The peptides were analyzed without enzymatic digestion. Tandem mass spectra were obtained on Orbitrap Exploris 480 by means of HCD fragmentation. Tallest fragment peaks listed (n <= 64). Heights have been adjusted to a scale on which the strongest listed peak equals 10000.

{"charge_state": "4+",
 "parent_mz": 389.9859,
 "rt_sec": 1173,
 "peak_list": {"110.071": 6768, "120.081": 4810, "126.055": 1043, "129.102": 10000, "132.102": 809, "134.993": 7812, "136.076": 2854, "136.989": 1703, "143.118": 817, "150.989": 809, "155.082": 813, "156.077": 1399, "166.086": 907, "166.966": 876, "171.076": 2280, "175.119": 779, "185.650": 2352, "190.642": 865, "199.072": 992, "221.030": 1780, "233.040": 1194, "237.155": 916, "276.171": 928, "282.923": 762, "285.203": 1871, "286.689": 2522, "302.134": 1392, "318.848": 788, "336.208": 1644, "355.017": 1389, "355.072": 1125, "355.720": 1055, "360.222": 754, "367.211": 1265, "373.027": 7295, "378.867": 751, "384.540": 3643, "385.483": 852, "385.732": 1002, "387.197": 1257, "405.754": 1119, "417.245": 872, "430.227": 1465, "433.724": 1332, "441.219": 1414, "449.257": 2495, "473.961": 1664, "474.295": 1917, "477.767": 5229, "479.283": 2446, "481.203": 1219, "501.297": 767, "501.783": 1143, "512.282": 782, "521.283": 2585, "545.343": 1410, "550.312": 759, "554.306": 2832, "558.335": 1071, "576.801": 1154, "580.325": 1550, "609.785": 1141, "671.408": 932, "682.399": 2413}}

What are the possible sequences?
RKLCVFKKIERH, probability 99%

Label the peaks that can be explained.
m/z 110.071: immonium H
m/z 120.081: immonium F
m/z 156.077: y1
m/z 190.642: b3-H2O 2+
m/z 285.203: b2
m/z 385.483: parent-H2O 4+
m/z 385.732: parent-NH3 4+
m/z 405.754: y6 2+
m/z 441.219: y3
m/z 479.283: y7 2+
m/z 501.297: b4
m/z 554.306: y4
m/z 580.325: y9 2+
m/z 682.399: y5

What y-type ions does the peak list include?
y1, y3, y4, y5, y6, y7 and y9.

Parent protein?
X-ray repair cross-complementing protein 5 (XRCC5, P13010, Homo sapiens), residues 232 to 243.

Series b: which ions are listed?
b2 and b4.